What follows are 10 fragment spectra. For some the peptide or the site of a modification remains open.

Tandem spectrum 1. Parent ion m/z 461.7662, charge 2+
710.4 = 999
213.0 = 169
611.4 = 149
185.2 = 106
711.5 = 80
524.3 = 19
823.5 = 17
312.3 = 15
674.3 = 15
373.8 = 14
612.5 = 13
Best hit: VIVSTFEK (probable, 95%)
Annotation: 710.4 -> y6, 213.0 -> b2, 611.4 -> y5, 185.2 -> a2, 711.5 -> y6 M+1, 524.3 -> y4, 823.5 -> y7, 312.3 -> b3, 612.5 -> y5 M+1

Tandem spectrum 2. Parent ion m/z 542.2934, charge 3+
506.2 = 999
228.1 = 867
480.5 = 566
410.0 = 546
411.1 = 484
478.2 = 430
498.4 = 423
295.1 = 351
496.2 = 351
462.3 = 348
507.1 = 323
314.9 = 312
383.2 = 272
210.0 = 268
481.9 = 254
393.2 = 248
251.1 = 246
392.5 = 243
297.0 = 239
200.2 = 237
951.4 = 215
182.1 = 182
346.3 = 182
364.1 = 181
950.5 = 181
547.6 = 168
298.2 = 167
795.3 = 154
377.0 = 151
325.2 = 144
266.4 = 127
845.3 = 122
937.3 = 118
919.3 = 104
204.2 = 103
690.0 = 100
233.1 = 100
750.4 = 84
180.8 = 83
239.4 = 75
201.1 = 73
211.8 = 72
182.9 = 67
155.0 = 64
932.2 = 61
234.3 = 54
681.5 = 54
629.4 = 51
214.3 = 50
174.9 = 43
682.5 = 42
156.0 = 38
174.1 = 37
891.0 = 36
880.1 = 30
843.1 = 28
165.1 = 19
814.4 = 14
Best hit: unidentified

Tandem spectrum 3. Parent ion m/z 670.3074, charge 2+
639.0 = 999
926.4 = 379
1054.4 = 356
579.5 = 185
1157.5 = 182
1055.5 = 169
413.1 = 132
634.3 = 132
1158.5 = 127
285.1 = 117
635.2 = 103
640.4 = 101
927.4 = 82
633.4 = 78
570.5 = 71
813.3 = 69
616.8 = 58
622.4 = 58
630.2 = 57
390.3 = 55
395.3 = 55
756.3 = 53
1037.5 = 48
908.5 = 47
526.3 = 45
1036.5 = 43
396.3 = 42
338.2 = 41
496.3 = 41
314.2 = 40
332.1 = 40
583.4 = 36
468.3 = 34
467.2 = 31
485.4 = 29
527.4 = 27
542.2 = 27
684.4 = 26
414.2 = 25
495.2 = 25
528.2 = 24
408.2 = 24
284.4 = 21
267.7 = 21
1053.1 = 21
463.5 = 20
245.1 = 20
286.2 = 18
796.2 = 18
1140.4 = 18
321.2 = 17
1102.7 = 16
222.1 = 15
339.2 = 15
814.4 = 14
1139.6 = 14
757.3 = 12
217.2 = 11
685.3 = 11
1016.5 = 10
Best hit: no peptide assigned

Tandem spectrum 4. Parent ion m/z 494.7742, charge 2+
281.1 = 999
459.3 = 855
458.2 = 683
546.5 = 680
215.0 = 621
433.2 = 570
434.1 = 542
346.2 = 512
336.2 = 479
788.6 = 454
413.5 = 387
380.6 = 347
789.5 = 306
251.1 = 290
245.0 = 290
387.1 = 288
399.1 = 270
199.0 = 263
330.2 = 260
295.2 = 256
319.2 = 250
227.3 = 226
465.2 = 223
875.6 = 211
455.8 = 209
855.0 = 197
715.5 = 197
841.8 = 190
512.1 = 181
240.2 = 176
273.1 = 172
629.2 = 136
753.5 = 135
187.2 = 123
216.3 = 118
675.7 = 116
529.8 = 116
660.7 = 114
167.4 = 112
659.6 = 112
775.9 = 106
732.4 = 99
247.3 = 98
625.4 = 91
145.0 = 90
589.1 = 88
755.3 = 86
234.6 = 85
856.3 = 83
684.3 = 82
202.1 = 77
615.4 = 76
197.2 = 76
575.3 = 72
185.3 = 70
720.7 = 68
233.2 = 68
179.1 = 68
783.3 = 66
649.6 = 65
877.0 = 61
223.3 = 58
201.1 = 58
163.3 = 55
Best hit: ISELSLGNR (probable, 90%)
Annotation: 459.3 -> y4, 546.5 -> y5, 346.2 -> y3, 788.6 -> y7, 330.2 -> b3, 875.6 -> y8, 659.6 -> y6, 625.4 -> b6-H2O, 615.4 -> a6, 201.1 -> b2

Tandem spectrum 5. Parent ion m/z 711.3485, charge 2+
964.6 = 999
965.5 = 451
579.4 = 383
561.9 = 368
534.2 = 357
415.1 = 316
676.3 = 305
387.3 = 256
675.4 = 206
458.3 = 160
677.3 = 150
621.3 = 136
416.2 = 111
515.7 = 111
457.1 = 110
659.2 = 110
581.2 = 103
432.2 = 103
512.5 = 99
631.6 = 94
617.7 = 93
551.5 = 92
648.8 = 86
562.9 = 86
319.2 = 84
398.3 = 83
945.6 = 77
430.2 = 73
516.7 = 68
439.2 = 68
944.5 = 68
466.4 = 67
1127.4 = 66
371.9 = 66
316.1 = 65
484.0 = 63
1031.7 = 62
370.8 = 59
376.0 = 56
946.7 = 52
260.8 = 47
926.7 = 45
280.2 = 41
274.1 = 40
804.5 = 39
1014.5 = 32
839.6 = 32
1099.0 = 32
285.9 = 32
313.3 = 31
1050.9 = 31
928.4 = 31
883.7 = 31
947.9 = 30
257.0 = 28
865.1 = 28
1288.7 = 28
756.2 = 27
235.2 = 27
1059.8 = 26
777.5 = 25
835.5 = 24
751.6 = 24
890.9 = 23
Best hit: unidentified

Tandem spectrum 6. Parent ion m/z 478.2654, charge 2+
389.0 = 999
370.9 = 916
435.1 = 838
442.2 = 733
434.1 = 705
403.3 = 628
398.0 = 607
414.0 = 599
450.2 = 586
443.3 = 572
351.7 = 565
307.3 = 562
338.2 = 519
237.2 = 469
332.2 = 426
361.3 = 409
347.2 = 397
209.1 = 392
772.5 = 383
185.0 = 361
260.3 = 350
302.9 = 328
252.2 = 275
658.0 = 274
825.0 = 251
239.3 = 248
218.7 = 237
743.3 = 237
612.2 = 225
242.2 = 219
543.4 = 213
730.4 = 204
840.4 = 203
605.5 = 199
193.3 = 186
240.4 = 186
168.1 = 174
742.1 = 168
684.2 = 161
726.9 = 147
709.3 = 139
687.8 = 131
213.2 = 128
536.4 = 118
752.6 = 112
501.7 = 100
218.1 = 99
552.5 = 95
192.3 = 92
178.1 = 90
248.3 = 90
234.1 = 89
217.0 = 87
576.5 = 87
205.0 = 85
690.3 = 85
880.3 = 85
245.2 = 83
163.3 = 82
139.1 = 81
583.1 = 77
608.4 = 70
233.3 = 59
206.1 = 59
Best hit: no confident match

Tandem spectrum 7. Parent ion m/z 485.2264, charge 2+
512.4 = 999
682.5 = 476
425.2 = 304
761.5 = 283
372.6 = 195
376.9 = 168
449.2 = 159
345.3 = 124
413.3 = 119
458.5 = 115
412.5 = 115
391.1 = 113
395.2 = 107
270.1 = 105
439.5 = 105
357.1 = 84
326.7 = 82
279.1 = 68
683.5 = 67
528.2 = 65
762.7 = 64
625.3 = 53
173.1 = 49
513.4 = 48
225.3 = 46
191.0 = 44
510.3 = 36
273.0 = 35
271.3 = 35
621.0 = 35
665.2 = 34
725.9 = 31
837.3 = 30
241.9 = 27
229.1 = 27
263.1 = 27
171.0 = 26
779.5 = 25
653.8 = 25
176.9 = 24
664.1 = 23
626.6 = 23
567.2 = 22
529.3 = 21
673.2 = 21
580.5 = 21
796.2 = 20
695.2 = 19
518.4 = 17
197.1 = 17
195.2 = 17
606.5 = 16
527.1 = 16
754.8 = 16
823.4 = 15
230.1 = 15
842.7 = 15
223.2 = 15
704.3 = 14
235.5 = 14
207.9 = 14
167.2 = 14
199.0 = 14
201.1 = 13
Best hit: none found

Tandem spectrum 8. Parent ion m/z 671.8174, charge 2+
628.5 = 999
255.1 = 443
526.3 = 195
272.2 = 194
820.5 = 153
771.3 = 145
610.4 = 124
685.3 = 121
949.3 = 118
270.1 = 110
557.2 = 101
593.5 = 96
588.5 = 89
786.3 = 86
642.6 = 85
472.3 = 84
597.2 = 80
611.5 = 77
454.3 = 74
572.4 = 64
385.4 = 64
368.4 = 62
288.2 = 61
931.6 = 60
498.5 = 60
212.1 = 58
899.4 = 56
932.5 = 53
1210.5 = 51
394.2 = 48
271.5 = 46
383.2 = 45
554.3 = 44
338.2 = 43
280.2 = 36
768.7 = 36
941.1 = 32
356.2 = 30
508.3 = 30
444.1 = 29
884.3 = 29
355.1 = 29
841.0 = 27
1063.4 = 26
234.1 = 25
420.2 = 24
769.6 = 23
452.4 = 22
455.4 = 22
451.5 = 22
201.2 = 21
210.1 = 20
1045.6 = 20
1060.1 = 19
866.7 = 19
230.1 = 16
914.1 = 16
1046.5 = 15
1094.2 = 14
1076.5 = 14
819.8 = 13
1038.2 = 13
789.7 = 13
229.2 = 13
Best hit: unassigned

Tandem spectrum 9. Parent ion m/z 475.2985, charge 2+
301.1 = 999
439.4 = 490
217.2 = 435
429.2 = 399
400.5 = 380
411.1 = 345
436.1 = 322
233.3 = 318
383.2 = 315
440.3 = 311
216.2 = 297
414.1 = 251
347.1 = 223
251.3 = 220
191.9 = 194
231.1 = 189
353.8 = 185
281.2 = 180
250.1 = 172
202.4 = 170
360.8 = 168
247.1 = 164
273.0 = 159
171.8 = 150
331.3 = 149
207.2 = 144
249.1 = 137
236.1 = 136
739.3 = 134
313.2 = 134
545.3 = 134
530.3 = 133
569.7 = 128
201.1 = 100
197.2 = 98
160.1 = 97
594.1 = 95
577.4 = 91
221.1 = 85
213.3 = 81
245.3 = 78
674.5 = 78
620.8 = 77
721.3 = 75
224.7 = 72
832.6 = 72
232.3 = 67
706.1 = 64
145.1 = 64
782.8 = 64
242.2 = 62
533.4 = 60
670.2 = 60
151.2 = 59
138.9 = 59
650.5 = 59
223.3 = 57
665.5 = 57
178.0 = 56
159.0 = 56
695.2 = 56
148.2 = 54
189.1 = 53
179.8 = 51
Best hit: none found

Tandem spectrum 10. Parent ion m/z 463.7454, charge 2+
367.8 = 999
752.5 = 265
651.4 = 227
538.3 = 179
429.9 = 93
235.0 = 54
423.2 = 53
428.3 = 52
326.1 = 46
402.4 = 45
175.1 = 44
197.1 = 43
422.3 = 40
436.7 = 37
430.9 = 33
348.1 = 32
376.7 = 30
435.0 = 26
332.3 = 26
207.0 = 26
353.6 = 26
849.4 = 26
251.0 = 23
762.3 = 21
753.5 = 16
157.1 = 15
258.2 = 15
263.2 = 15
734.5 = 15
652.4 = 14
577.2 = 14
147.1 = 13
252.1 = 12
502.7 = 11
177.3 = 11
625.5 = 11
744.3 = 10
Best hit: SSTIDYIK (probable, 95%)
Annotation: 367.8 -> y6-H2O²⁺, 752.5 -> y6, 651.4 -> y5, 538.3 -> y4, 423.2 -> y3, 326.1 -> y5²⁺, 175.1 -> b2, 376.7 -> y6²⁺, 762.3 -> b7-H2O, 753.5 -> y6 M+1, 157.1 -> b2-H2O, 258.2 -> b3-H2O, 734.5 -> y6-H2O, 652.4 -> y5 M+1

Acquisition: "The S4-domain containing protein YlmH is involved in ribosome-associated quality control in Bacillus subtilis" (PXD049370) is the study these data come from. The sample analysed here came from Bacillus subtilis subsp. subtilis str. 168. The study looks for new ribosome rescue factors in Bacillus subtilis and identifies YlmH as a ribosome-associated quality control factor. Proteomics of anti-FLAG pull-downs (YlmH-FLAG, other tagged proteins and an untagged control) confirmed that YlmH co-purifies with 50S ribosomal subunit proteins. Digested with trypsin. The experiment used Q Exactive Plus as its mass spectrometer. Expect fragment mass errors of up to 0.5 m/z.